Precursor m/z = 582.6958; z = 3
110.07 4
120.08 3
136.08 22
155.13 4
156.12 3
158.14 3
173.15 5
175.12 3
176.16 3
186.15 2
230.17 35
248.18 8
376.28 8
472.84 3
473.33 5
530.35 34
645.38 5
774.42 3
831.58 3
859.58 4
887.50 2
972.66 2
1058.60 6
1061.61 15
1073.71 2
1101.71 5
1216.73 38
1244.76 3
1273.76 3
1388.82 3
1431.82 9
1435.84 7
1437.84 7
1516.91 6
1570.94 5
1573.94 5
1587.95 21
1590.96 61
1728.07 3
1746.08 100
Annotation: 230.17: cleaved tag | 376.28: y1 | 473.33: y2 | 530.35: y3 | 645.38: y4 | 774.42: y5 | 831.58: a4 | 859.58: b4 | 887.50: y6 | 972.66: b5 | 1073.71: a6 | 1101.71: b6 | 1216.73: b7 | 1244.76: y7 | 1273.76: b8 | 1746.08: p
Top hit: SGK[TMT6plex]K[TMT6plex]LEDGPK[TMT6plex]
Match confidence: 0.99
Mods: a TMT 6/10/11-plex tag on K3, a TMT 6/10/11-plex tag on K4 and a TMT 6/10/11-plex tag on K10 | Chemical formula: C69[13C]12H139N16[15N]3O22 | Calculated mass: 1745.0656 Da | Precursor mass error: +0.0 ppm | Bond coverage: 7 of 9 | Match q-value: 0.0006

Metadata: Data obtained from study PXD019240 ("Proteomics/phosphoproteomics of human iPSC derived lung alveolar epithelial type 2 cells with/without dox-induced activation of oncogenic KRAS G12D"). Taxonomy: Homo sapiens. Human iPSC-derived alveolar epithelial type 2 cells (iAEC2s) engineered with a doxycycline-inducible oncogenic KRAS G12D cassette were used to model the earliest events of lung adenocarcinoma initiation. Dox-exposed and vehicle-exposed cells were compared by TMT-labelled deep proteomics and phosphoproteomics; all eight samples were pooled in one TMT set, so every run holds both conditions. Conditions of this sample: strain: iPSC line with NKX2-1 GFP and SFTPC tdTomato reporters; material: iPSC-derived alveolar epithelial type 2 cells; genotype: doxycycline-inducible KRAS G12D in AAVS1; extract: whole proteome; tmt mix: doxycycline vs vehicle. Peptides were produced with trypsin as the protease. What were the spectra measured on? Q Exactive HF-X. Peaks come from MaxQuant's processed lists, in which most multiply charged fragments are given as 1+.